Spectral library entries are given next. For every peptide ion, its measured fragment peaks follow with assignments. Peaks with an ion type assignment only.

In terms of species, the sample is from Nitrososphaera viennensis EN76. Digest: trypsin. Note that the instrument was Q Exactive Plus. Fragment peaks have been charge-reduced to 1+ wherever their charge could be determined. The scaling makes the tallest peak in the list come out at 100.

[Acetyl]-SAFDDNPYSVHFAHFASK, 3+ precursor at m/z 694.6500
147.1126	29	y1
183.0764	85	b2-H2O
191.1173	79	AF-CO internal
201.0867	6	b2
216.1342	34	y2-H2O
219.1120	27	AF internal
234.1439	39	y2
263.1019	29	FD internal
305.1821	36	y3
330.1441	14	b3-H2O
334.1401	7	AFD internal
345.1039	9	DDN internal
348.1559	11	b3
356.1710	6	HFA internal
378.1303	8	FDD internal
452.2502	34	y4
492.1709	6	FDDN internal
565.7937	7	y10++
589.3080	24	y5
647.3229	12	y11++
660.3468	21	y6
686.8380	9	y12-H2O++
752.8719	22	y13++
807.4153	46	y7
810.3847	9	y14++
859.3821	9	y15-NH3++
941.4346	7	y16++
944.4722	86	y8
1043.5397	24	y9
1130.5714	51	y10
1293.6346	6	y11
1390.6949	100	y12
1734.7863	64	y15
Conf.: 0.99